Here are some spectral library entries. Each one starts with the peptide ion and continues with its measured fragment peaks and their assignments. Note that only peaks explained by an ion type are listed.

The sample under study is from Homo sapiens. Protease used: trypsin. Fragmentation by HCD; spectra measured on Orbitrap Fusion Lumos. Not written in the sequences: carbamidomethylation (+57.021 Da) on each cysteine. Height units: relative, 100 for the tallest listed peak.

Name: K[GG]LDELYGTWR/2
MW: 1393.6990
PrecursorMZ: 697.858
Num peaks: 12
175.118 5 y(1)
328.233 14 a(2)
356.228 12 b(2)
361.199 7 y(2)
471.251 4 b(3)
519.268 21 y(4)
682.330 37 y(5)
795.412 23 y(6)
876.442 4 b(6)
924.454 20 y(7)
1039.480 100 y(8)
1152.563 31 y(9)
Confidence: confident, 99%

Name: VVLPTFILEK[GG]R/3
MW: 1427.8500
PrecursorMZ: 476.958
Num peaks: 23
171.112 15 int(PT-28)
171.149 71 a(2)
181.097 12 int(PT-18)
183.149 11 int(LP-28)
199.108 21 int(PT)
199.144 69 b(2)
211.146 10 int(LP)
243.133 10 int(LE)
328.166 21 int(PTF-18)
330.196 11 y(4)(2+)
346.175 14 int(PTF)
417.257 39 y(2)
459.262 15 int(LPTF)
546.302 55 y(3)
559.324 43 y(8)(2+)
615.859 15 y(9)(2+)
639.384 10 b(6)-18
657.400 16 b(6)
659.384 100 y(4)
772.468 60 y(5)
919.537 51 y(6)
1020.586 38 y(7)
1117.636 11 y(8)
Confidence: confident, 99%